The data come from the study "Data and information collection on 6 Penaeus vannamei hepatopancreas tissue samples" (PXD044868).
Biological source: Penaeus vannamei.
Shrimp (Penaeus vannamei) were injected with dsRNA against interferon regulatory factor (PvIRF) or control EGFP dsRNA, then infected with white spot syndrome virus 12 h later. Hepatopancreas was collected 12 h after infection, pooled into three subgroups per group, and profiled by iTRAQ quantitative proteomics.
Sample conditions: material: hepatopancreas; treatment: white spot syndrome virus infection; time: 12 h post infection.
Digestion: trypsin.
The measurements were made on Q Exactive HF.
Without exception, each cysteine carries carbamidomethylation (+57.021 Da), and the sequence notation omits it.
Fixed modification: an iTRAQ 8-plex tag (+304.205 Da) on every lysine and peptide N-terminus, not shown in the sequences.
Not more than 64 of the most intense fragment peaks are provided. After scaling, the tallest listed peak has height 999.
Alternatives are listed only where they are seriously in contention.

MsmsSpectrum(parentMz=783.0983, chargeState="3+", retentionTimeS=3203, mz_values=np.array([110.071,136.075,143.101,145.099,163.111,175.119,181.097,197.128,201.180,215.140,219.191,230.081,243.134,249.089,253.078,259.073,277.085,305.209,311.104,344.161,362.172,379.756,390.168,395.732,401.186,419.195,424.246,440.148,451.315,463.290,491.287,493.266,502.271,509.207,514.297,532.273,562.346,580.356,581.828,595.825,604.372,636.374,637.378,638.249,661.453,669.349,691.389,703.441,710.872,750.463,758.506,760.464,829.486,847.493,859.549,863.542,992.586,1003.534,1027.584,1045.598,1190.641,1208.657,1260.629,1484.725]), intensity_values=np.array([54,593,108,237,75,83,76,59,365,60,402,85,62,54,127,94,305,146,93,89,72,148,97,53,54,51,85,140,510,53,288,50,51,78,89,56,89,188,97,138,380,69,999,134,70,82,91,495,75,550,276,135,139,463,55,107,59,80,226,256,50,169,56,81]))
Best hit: WLVGSPTYM[Oxidation]EILGEK
ID confidence: secure
Other possibilities: none close
Calculated mass: 2346.2755 Da
Mass error: -1.0 ppm
Share of listed intensity explained: 67%
Protein match: Leucine rich repeat only protein 3 (A0A2R3SJZ5)
Taxon: Penaeus vannamei
Neutral mass: 2346.273 Da
Explained peaks: Imm-Y 136.075 | int EI-CO 215.140 | int EI 243.134 | int M[Oxidation]E-CO 249.089 | int M[Oxidation]E-H2O 259.073 | int M[Oxidation]E 277.085 | cleaved tag 305.209 | int YM[Oxidation] 311.104 | int PTY 362.172 | int M[Oxidation]EI 390.168 | int YM[Oxidation]E 440.148 | y1 451.315 | a1 463.290 | b1 491.287 | int PTYM[Oxidation] 509.207 | y2-H2O 562.346 | y2 580.356 | b2 604.372 | y3 637.378 | int PTYM[Oxidation]E 638.249 | b3 703.441 | y4 750.463 | b4 760.464 | b5-H2O 829.486 | b5 847.493 | y5 863.542 | y6 992.586 | b7-H2O 1027.584 | b7 1045.598 | b8-H2O 1190.641 | b8 1208.657 | b10 1484.725